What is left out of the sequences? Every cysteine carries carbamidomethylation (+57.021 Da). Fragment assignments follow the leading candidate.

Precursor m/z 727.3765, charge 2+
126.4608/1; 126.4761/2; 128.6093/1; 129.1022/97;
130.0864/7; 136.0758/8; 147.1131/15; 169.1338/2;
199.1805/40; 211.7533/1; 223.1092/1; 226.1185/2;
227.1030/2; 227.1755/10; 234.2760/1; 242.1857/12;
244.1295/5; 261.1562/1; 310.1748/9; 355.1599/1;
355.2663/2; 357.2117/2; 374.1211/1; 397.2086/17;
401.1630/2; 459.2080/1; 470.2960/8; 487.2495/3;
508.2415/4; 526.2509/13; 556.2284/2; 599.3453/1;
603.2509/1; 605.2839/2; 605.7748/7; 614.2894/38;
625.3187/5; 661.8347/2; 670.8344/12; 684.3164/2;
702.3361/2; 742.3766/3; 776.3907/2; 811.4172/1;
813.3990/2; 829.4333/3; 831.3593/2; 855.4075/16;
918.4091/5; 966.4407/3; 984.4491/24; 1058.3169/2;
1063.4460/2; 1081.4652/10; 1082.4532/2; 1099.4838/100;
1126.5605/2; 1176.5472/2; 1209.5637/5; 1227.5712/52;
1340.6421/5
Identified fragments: 147.1131: y1, 310.1748: y2, 397.2086: y3, 526.2509: y4, 625.3187: y5, 855.4075: y7, 984.4491: y8, 1099.4838: y9, 1227.5712: y10, 614.2894: y10++, 1340.6421: y11, 670.8344: y11++, 227.1755: b2, 355.2663: b3, 470.2960: b4, 599.3453: b5, 829.4333: b7, 129.1022: y1-H2O, 130.0864: y1-NH3, 508.2415: y4-H2O, 966.4407: y8-H2O, 1081.4652: y9-H2O, 1082.4532: y9-NH3, 1209.5637: y10-H2O, 605.2839: y10-H2O++, 605.7748: y10-NH3++, 661.8347: y11-H2O++, 811.4172: b7-H2O, 1126.5605: b10-H2O, 199.1805: a2, 242.1857: internal LK, 244.1295: internal KD, 357.2117: internal LKD, 374.1211: internal DEE, 459.2080: internal EETV, 136.0758: imm Y
ID: ILKDEETVESYK
Probability correct: 99%
Molecular formula: C64H104N14O24 | Calculated mass: 1452.7348 Da | Bonds covered: 10 of 11 | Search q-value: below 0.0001 | Protein's organism: Sordaria macrospora

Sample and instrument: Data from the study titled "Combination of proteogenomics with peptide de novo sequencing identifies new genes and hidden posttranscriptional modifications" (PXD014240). The sample is from Sordaria macrospora. Sample details: strain: R19027 (wild type); genotype: wild type; genome: PRJNA391581; material: mycelium; time: 7 days; medium: BMM liquid medium; method: trypsin digestion, pH 8. Digest: trypsin.